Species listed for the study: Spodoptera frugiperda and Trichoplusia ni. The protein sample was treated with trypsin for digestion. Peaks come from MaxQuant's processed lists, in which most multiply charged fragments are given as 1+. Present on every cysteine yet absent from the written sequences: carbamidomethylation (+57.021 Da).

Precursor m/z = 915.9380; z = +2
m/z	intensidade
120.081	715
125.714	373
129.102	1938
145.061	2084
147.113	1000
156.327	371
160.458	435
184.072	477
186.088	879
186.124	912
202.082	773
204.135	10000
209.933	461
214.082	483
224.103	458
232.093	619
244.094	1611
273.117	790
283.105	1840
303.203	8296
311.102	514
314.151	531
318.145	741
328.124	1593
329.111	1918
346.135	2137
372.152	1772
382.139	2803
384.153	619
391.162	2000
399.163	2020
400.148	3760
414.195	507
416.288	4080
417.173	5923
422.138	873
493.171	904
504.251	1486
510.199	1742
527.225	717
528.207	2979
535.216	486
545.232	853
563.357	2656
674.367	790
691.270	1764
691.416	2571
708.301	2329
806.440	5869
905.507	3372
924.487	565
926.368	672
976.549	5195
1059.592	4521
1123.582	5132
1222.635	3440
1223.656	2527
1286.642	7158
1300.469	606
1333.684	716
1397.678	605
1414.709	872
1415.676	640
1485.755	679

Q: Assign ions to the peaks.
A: y2 = 204.135, y3 = 303.203, y11 = 1286.642, b5 = 417.173, y7 = 806.440, y9 = 976.549, y10 = 1123.582, y4 = 416.288, b5-NH3 = 400.148, y8 = 905.507, b6-NH3 = 528.207, y5 = 563.357, y6 = 691.416, b7 = 708.301, b4 = 346.135, b2 = 145.061, b5-H2O = 399.163, DQF internal = 391.162, y1-H2O = 129.102, b4-NH3 = 329.111, b7-NH3 = 691.270, AQYM[Oxidation] internal = 510.199, DQ internal = 244.094, b4-H2O = 328.124, y1 = 147.113, y2-H2O = 186.124, NA internal = 186.088, y12 = 1414.709, b6 = 545.232, SNA internal = 273.117, SN internal = 202.082, b6-H2O = 527.225, F immonium = 120.081, y13 = 1485.755, b9 = 926.368, b3 = 232.093, y12-NH3 = 1397.678, b3-H2O = 214.082, SN-H2O internal = 184.072

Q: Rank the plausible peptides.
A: SGSNAQYM[Oxidation]AVDQFLVGK
ID confidence: high

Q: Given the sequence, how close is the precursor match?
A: Theory gives m/z 915.9382; the error is then -0.2 ppm.